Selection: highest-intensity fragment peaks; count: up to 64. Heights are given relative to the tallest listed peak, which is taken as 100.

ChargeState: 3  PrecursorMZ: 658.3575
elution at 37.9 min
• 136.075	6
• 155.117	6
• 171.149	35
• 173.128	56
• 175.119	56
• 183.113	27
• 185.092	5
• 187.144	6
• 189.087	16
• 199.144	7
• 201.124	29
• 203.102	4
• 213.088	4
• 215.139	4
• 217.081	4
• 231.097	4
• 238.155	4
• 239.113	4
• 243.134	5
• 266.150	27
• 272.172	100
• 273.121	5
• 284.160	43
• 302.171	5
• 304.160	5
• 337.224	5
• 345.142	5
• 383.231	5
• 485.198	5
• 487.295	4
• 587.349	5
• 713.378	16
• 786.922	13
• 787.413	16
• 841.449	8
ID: VTTVFGGVSQRPQEQALR (90%)
Precursor mass error: +0.8 ppm; Matched intensity: 49%; Cleavages seen: 7 of 17; Observed mass: 1972.051 Da
Peak annotations: 173.128 = a2 | 175.119 = y1 | 183.113 = b2-H2O | 185.092 = internal TT-H2O | 201.124 = b2 | 203.102 = internal TT | 284.160 = b3-H2O | 302.171 = b3 | 383.231 = b4-H2O | 487.295 = y4 | 713.378 = y13++ | 786.922 = y14++ | 841.449 = y7

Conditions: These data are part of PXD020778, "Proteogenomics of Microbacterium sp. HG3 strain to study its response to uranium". The sample was prepared from Microbacterium sp. The sample: strain: HG3. Enzymatic digestion was performed using trypsin. Recorded on Q Exactive HF.